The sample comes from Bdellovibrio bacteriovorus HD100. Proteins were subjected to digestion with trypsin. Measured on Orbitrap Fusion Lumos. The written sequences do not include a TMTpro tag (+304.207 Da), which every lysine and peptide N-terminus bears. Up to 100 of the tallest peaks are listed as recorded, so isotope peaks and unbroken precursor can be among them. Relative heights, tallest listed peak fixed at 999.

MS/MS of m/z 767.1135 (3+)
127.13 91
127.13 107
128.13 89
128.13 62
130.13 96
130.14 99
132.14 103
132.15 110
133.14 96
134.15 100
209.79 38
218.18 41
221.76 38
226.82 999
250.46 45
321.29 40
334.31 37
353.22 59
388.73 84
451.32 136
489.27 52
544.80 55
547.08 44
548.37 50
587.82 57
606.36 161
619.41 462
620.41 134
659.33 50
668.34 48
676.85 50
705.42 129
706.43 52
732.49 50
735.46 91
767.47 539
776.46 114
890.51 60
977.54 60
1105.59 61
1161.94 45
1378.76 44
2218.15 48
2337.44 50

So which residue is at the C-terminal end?
Lysine, written K.

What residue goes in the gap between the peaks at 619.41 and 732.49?
Spacing 113.08 -> leucine or isoleucine (L/I), residue mass 113.08.

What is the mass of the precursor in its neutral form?
In daltons, 2298.319, from (m/z − 1.00728) × 3.

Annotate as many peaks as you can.
451.32: y1 | 619.41: y3 | 732.49: y4 | 606.36: b3 | 705.42: b4 | 776.46: b5 | 890.51: b6 | 977.54: b7 | 1105.59: b8 | 127.13: reporter | 127.13: reporter | 128.13: reporter | 128.13: reporter | 130.13: reporter | 130.14: reporter | 132.14: reporter | 132.15: reporter | 133.14: reporter | 134.15: reporter | 620.41: y3 13C | 706.43: b4 13C

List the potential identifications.
GPFVANSQYTVVIPAK
Probability: 0.99

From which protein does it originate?
Putative lipoprotein (Bd0296, Q6MR05), residues 299 to 314.

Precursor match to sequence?
m/z (calc) = 767.1150; error = -2.0 ppm.

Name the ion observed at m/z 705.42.
m/z: 705.42 | Ion: b4 | Description: the first 4 residues (GPFV), charge 1+

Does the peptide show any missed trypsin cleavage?
Zero.